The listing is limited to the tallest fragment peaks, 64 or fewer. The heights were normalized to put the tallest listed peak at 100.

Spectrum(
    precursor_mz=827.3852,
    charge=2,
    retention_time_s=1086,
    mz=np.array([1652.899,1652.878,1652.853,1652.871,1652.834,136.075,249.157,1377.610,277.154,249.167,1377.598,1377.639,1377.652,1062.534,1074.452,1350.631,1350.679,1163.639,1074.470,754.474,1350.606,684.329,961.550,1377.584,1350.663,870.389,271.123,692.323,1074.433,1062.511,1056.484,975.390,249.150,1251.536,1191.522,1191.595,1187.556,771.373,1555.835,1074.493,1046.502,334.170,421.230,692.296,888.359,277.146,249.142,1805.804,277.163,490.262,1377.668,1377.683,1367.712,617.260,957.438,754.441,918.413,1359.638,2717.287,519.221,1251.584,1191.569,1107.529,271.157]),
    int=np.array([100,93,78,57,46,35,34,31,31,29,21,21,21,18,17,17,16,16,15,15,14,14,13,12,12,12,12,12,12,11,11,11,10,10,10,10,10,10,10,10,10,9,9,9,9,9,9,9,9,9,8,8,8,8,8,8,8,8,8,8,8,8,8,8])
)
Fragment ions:
mz,ion
136.075,immonium Y
249.157,a2
277.154,b2
334.170,b3
490.262,y5
617.260,b12-H2O^2+
684.329,y7
771.373,y8
918.413,y9
1062.511,y11
1191.522,y12
1251.536,b12
1350.606,b13
1377.598,y14
What it could be:
#1 IYGEEGSFSHGSVIDG | 99%
PTMs: none
Chemical formula: C72H104N18O27
Matched intensity: 20%
Protein: Disintegrin and metalloproteinase domain-containing protein 10 (ADAM10, O14672)
Taxon: Homo sapiens
Observed mass: 1652.756 Da

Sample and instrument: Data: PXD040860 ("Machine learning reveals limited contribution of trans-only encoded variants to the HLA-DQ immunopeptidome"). Biological source: Homo sapiens. HLA-DQ affinity purification with SPVL3 antibody from cell pellets, acid elution, offline C18 RP-HPLC fractionation at pH 2 (2-min fractions), with iRT peptides added; nanoLC C18 gradient, TripleTOF 5600, positive mode IDA with CID. Conditions of this sample: run type: fraction series; strain: IHW09075; material: HLA-homozygous B lymphoblastoid cells; medium: RPMI with 15% fetal bovine serum and sodium pyruvate; extract: HLA-DQ-bound peptides (SPVL3 antibody affinity eluate); fraction: RP-HPLC fraction 20. No protease was used to prepare these peptides. The measurements were made on TripleTOF 5600.